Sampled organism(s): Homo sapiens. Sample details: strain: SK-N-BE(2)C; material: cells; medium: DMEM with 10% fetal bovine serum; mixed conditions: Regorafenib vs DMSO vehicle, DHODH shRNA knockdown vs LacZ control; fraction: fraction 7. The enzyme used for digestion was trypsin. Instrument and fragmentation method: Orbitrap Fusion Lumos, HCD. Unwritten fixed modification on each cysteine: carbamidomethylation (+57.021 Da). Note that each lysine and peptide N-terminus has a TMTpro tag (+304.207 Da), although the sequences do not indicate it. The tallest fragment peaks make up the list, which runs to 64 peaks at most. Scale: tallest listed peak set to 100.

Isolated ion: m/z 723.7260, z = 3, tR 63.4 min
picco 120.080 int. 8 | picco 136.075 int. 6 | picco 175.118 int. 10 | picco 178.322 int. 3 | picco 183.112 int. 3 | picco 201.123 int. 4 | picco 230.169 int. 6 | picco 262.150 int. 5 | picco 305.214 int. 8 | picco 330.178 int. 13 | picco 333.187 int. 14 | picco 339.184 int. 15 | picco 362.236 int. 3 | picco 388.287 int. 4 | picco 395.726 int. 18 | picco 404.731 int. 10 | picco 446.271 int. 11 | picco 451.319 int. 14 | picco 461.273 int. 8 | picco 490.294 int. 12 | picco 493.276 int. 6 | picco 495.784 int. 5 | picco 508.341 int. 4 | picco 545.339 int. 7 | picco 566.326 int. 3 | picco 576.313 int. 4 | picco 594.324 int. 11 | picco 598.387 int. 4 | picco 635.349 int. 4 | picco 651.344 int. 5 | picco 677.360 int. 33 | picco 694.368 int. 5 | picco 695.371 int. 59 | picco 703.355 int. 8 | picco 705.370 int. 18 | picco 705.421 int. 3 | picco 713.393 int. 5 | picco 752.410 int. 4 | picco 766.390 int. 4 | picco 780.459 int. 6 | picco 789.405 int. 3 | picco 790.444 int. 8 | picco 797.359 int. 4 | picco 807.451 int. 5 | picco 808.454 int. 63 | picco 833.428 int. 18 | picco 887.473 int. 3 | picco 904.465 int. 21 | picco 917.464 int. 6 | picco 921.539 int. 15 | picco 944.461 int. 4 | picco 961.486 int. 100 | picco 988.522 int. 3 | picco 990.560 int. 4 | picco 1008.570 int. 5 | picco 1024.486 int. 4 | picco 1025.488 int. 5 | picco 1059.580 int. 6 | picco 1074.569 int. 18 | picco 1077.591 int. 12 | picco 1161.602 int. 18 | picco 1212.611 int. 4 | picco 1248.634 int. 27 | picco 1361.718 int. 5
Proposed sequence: GMTTLLSSLGAQCVIASR
Est. probability: 0.99
Modified residues: only the fixed ones | Error: -2.6 ppm | Share of listed intensity explained: 71% | Bond coverage: 17 of 17 | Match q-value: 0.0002 | Protein: 2,4-dienoyl-CoA reductase [(3E)-enoyl-CoA-producing], mitochondrial (DECR1, Q16698) | Protein positions: 74-91 | Residues the ladder does not order: none
Annotation:
- y1, 175.118
- y2, 262.150
- y3, 333.187
- y4, 446.271
- y5, 545.339
- y6, 705.370
- y7, 833.428
- y8, 904.465
- y9, 961.486
- y10, 1074.569
- y11, 1161.602
- y12, 1248.634
- y13, 1361.718
- b1, 362.236
- b2, 493.276
- b3, 594.324
- b4, 695.371
- b5, 808.454
- b6, 921.539
- b7, 1008.570
- y9-17, 944.461
- b3-18, 576.313
- b4-18, 677.360
- b5-18, 790.444
- b7-18, 990.560
- b8-18, 1077.591
- a3, 566.326
- a5, 780.459
- internal LS-18, 183.112
- internal LS, 201.123
- intact tag, 305.214